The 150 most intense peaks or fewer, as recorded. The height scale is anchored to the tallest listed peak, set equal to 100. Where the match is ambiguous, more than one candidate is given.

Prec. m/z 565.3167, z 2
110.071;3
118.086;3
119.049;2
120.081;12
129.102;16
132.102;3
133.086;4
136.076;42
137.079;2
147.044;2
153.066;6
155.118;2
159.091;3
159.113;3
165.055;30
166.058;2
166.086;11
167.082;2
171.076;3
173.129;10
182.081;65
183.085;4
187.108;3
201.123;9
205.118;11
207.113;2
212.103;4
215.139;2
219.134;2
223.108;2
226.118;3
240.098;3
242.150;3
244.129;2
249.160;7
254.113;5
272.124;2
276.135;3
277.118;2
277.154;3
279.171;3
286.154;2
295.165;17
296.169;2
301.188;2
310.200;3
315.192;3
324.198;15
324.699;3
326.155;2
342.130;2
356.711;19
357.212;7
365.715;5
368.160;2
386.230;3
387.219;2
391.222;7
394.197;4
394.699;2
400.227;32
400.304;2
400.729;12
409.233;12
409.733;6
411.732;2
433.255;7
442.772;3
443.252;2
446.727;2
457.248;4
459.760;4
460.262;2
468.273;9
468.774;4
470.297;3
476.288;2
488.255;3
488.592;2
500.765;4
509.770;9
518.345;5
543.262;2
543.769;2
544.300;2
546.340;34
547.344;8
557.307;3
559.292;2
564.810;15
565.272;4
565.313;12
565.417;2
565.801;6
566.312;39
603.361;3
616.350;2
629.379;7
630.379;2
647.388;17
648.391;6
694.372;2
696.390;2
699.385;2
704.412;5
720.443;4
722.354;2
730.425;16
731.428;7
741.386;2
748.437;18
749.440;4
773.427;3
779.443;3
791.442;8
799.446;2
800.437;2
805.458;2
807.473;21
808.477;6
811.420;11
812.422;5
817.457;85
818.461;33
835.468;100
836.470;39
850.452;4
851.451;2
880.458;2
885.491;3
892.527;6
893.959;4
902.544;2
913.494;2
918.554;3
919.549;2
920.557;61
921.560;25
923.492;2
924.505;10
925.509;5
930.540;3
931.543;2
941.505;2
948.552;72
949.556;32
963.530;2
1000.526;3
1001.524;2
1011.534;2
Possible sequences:
#1 RLYITTSLY	0.99
Modified residues: none
Calculated mass: 1128.6179 Da
Cleavages seen: 6 of 8
Source protein: Methanethiol oxidase (SELENBP1, Q13228)
Location: 398-406
Organism: Homo sapiens
Measured neutral mass: 1128.619 Da
Assigned peaks: 182.081 = y1, 295.165 = y2, 433.255 = b3, 546.340 = b4, 647.388 = b5, 324.198 = b5^2+, 748.437 = b6, 835.468 = b7, 948.552 = b8, 277.154 = y2-H2O, 629.379 = b5-H2O, 315.192 = b5-H2O^2+, 730.425 = b6-H2O, 365.715 = b6-H2O^2+, 817.457 = b7-H2O, 409.233 = b7-H2O^2+, 930.540 = b8-H2O, 518.345 = a4, 720.443 = a6, 807.473 = a7, 920.557 = a8, 565.313 = parent^2+, 173.129 = internal SL-CO, 201.123 = internal SL, 215.139 = internal IT, 136.076 = immonium Y, 137.079 = immonium Y isotope, 183.085 = y1 isotope, 296.169 = y2 isotope, 324.699 = b5^2+ isotope, 409.733 = b7-H2O^2+ isotope, 547.344 = b4 isotope, 630.379 = b5-H2O isotope, 648.391 = b5 isotope, 731.428 = b6-H2O isotope, 749.440 = b6 isotope, 808.477 = a7 isotope, 818.461 = b7-H2O isotope, 836.470 = b7 isotope, 921.560 = a8 isotope, 931.543 = b8-H2O isotope, 949.556 = b8 isotope
Further peaks fit a co-eluting peptide: KLLDPEDISV, 2+, precursor 564.81. Ions: 118.086 = y1, 205.118 = y2, 470.297 = b4, 696.390 = b6, 811.420 = b7, 924.505 = b8, 1000.526 = y9, 1011.534 = b9

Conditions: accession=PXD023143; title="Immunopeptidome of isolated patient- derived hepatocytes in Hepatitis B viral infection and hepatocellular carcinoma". This sample is of Homo sapiens origin. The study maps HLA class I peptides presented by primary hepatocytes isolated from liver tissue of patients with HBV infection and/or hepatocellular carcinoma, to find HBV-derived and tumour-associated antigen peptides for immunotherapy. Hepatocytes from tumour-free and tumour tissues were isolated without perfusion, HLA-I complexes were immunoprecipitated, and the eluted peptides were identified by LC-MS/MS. The sample: extract: HLA-I bound peptides (immunoprecipitation). The analysis was done without digesting the sample with a protease. Peptides were fragmented with HCD and the spectra were recorded on Orbitrap Fusion Lumos.